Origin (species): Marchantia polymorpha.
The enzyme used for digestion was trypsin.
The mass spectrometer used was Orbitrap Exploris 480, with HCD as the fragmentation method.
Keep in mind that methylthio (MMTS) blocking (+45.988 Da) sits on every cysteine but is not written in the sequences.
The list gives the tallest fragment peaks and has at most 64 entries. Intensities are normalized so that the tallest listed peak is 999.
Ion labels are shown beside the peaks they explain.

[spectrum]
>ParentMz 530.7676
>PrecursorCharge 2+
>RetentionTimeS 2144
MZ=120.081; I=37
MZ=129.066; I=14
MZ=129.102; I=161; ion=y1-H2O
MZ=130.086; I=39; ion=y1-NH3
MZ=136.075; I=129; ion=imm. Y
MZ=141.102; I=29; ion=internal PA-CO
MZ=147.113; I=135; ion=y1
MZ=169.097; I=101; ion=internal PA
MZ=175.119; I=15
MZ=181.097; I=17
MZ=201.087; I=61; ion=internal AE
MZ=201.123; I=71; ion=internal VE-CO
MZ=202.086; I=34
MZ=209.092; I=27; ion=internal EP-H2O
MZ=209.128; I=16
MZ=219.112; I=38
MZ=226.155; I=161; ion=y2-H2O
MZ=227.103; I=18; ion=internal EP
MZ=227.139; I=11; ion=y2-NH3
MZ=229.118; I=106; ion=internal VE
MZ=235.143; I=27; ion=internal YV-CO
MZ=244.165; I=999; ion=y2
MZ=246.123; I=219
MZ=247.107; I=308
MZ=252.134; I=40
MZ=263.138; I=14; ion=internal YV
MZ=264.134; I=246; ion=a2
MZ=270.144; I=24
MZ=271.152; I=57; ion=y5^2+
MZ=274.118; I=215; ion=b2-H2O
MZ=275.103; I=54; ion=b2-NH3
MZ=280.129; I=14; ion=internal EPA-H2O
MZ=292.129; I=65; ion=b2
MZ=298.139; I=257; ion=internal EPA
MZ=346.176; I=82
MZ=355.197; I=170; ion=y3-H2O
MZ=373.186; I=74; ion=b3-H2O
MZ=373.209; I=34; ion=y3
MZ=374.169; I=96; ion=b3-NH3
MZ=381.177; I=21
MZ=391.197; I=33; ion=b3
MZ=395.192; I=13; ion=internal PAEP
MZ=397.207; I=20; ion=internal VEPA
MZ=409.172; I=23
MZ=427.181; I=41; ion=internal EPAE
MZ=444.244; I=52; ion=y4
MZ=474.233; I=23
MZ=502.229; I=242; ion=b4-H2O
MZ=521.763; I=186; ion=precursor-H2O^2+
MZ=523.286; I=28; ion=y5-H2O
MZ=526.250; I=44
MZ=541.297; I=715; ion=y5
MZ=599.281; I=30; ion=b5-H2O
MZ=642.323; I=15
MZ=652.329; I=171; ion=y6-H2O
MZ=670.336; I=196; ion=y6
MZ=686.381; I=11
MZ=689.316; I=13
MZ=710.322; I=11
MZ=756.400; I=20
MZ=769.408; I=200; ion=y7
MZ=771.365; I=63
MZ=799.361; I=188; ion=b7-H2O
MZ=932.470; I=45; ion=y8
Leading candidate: QYVEPAEPK
Confidence: confident
Mods: none
Chemical formula: C48H73N11O16
Error: -2.9 ppm
Intensity explained: 84%
Backbone bonds with an ion: 8 of 8
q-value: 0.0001
Species: Marchantia polymorpha
Measured neutral mass: 1059.521 Da